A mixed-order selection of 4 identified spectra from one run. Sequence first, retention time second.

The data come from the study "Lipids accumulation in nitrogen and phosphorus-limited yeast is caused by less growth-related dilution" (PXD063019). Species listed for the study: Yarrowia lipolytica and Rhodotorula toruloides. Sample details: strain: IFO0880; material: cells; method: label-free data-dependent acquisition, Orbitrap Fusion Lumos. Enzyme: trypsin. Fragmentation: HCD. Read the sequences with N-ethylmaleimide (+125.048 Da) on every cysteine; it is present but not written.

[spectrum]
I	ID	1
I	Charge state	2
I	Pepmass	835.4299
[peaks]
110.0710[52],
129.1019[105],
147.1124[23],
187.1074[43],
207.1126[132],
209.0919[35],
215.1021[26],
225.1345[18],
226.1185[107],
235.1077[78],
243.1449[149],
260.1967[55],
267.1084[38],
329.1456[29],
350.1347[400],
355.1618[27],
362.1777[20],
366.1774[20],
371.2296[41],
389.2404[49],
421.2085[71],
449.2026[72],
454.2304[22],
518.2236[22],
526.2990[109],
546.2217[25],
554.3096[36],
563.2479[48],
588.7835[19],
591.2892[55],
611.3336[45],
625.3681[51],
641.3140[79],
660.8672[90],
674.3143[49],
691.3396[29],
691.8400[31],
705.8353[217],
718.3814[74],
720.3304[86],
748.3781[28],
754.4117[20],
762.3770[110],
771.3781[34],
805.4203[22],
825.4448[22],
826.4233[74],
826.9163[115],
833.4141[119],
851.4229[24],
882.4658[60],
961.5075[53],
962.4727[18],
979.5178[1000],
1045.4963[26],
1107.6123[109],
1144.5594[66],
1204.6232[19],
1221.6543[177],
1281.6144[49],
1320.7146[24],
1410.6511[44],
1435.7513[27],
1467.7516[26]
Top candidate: SFDVNKPGAEVHELK (prob. 99%)
Identified fragments:
110.0710	imm(H)
129.1019	y1-H2O
147.1124	y1
187.1074	int DV-CO
207.1126	a2
215.1021	int DV
226.1185	int PGA
235.1077	b2
243.1449	int NK
260.1967	y2
267.1084	int HE
329.1456	int DVN
350.1347	b3
355.1618	int PGAE
366.1774	int EVH
371.2296	y3-H2O
389.2404	y3
421.2085	a4
449.2026	b4
454.2304	int PGAEV
526.2990	y4
546.2217	b5-NH3
554.3096	y10^2
563.2479	b5
591.2892	int PGAEVH
611.3336	y11^2
625.3681	y5
641.3140	b12^2
660.8672	y12^2
674.3143	b6-NH3
691.3396	b6
705.8353	b13^2
718.3814	y13^2
754.4117	y6
762.3770	b14^2
825.4448	y7
826.4233	precursor-H2O^2
826.9163	precursor-NH3^2
882.4658	y8
961.5075	y9-H2O
979.5178	y9
1045.4963	b10
1107.6123	y10
1144.5594	b11
1204.6232	y11-NH3
1221.6543	y11
1281.6144	b12
1320.7146	y12
1410.6511	b13
1435.7513	y13
Eluted at 37.8 min

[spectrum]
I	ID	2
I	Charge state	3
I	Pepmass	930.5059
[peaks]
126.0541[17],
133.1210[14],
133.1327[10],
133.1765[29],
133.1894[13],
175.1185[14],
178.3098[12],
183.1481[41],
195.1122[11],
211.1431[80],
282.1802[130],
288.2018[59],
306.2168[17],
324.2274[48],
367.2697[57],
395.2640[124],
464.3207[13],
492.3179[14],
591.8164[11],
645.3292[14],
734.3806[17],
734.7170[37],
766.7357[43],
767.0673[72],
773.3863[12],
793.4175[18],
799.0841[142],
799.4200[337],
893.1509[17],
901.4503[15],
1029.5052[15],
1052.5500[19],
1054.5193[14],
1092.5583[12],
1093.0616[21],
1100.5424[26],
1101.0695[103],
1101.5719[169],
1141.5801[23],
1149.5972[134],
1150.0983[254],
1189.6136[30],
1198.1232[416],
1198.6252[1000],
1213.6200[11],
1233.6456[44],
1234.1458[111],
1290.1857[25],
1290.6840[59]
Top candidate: LPLAPPPPPRAPTAAEIAQQQQNDLR (prob. 99%)
Identified fragments:
175.1185	y1
183.1481	a2
211.1431	b2
282.1802	int PLA
288.2018	y2
306.2168	b3-H2O
324.2274	b3
367.2697	a4
395.2640	b4
464.3207	a5
492.3179	b5
645.3292	y5
773.3863	y6
901.4503	y7
1029.5052	y8
1052.5500	y19^2
1092.5583	y20-NH3^2
1093.0616	y20-NH3^2 iso1
1100.5424	y9
1101.0695	y20^2
1101.5719	y20^2 iso1
1149.5972	y21^2
1150.0983	y21^2 iso1
1189.6136	y22-NH3^2
1198.1232	y22^2
1198.6252	y22^2 iso1
1213.6200	y10
1233.6456	y23^2
1234.1458	y23^2 iso1
1290.1857	y24^2
1290.6840	y24^2 iso1
Eluted at 63.3 min

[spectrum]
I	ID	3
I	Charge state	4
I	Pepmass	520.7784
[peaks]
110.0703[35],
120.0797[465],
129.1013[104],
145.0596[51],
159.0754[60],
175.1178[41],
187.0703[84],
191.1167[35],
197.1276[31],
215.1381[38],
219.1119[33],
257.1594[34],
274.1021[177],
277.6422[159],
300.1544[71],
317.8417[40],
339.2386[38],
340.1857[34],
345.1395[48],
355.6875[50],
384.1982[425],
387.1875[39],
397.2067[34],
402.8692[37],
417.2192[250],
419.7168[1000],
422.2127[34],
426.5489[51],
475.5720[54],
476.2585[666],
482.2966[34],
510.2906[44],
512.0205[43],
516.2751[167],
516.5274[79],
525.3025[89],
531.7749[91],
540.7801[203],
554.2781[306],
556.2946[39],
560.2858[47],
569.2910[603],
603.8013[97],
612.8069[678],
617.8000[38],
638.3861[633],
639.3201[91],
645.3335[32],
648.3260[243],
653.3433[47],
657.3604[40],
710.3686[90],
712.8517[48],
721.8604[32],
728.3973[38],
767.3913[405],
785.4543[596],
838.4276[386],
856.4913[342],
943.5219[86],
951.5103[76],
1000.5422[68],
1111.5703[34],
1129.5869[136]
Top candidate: KPIEGLFASGEIAGGVHGANR (prob. 99%)
Identified fragments:
110.0703	imm(H)
120.0797	imm(F)
145.0596	int SG
159.0754	int AS
175.1178	y1
187.0703	int EG
191.1167	int FA-CO
219.1119	int FA
274.1021	int SGE
277.6422	y5^2
300.1544	int IEG
317.8417	y10^3
339.2386	b3
340.1857	int PIE
345.1395	int ASGE
355.6875	y7^2
384.1982	y8^2
387.1875	int SGEI
397.2067	int PIEG
417.2192	y4
419.7168	y9^2
476.2585	y10^2
510.2906	int PIEGL
516.2751	precursor-H2O^4
516.5274	precursor-H2O^4 iso1
525.3025	b5
531.7749	y11-H2O^2
540.7801	y11^2
554.2781	y5
556.2946	b11-H2O^2
560.2858	y12-H2O^2
569.2910	y12^2
603.8013	y13-H2O^2
612.8069	y13^2
638.3861	b6
639.3201	y14-H2O^2
648.3260	y14^2
653.3433	y6
657.3604	b13^2
710.3686	y7
712.8517	y15-H2O^2
721.8604	y15^2
767.3913	y8
785.4543	b7
838.4276	y9
856.4913	b8
943.5219	b9
951.5103	y10
1000.5422	b10
1111.5703	b11-H2O
1129.5869	b11
Eluted at 53.0 min

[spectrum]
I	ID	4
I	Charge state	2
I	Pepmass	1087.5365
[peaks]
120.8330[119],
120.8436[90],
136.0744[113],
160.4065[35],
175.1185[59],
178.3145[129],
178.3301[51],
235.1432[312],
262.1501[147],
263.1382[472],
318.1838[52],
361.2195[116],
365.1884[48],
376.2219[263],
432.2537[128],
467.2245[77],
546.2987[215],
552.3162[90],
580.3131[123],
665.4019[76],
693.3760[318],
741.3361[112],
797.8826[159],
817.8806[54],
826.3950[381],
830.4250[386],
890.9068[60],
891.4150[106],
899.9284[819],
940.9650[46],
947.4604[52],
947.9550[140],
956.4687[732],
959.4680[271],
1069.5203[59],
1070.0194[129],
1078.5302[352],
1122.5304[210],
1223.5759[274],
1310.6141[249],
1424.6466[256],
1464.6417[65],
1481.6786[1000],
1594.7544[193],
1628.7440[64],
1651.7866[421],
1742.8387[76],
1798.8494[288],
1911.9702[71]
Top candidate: YVIFGLGNSTYEHFNAVSR (prob. 99%)
Identified fragments:
136.0744	imm(Y)
175.1185	y1
235.1432	a2
262.1501	y2
263.1382	b2
361.2195	y3
376.2219	b3
432.2537	y4
546.2987	y5
552.3162	a5
580.3131	b5
693.3760	y6
741.3361	y13^2
797.8826	y14^2
817.8806	y15-NH3^2
826.3950	y15^2
830.4250	y7
891.4150	y16-NH3^2
899.9284	y16^2
947.4604	y17-H2O^2
947.9550	b17-H2O^2
956.4687	y17^2
959.4680	y8
1078.5302	precursor-H2O^2
1122.5304	y9
1223.5759	y10
1310.6141	y11
1424.6466	y12
1464.6417	y13-NH3
1594.7544	y14
1651.7866	y15
1798.8494	y16
Eluted at 72.7 min